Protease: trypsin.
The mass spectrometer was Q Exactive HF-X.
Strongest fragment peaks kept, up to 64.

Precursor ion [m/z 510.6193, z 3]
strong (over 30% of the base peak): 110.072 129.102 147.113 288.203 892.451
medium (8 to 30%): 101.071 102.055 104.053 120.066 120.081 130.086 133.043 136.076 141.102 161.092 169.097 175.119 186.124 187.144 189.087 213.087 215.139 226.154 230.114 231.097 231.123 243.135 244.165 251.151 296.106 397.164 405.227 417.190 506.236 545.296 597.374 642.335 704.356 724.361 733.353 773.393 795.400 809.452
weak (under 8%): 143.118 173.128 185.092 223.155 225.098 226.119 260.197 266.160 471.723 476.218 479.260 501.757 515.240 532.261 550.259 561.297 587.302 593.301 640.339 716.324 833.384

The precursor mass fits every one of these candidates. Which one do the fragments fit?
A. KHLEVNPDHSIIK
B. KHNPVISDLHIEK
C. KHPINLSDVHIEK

A, which is KHLEVNPDHSIIK. Matching b and y ions: 7 for A, 2 for B and 2 for C.

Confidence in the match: 0.99
Ion assignments: 102.06 is imm. E; 110.07 is imm. H; 129.10 is y1-H2O; 130.09 is y1-NH3; 147.11 is y1; 187.14 is y3++; 260.20 is y2; 266.16 is b2; 405.23 is y7++; 479.26 is int. HLEV; 550.26 is int. PDHSI; 597.37 is y5; 809.45 is y7